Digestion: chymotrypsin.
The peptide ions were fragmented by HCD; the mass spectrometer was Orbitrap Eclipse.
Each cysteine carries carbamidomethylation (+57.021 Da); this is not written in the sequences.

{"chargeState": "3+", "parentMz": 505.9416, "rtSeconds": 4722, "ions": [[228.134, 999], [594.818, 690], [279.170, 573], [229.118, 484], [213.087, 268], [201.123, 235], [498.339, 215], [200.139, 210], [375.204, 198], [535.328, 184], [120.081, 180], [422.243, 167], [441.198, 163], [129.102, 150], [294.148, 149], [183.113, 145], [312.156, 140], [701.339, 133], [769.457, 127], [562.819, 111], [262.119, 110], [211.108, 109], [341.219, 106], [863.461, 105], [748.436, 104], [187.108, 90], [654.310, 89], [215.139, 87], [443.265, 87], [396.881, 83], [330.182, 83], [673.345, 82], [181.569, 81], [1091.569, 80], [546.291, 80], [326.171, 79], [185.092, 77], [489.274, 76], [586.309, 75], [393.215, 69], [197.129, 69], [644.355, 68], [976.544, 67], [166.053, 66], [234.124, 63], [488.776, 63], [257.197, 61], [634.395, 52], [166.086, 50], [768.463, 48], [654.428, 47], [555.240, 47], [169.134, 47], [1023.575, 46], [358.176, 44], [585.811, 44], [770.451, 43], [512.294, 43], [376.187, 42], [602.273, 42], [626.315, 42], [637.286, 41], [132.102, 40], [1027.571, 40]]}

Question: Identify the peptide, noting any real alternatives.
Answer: LDVPDLDNVIKKM(+15.99)
Conf.: 99%
Not ruled out: none found

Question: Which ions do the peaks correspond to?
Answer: 166.053 y1, 201.123 a2, 211.108 b2-H2O, 229.118 b2, 294.148 y2, 312.156 int DVP, 326.171 int PDL, 396.881 y10³⁺, 422.243 y3, 441.198 int PDLD, 488.776 y8²⁺, 489.274 y8²⁺ 13C, 535.328 y4, 546.291 y9²⁺, 555.240 int PDLDN, 562.819 y10-CH4SO²⁺, 585.811 y10-H2O²⁺, 586.309 y10-NH3²⁺, 594.818 y10²⁺, 634.395 y5, 644.355 y11²⁺, 654.310 int PDLDNV, 748.436 y6, 863.461 y7, 976.544 y8, 1027.571 y9-CH4SO, 1091.569 y9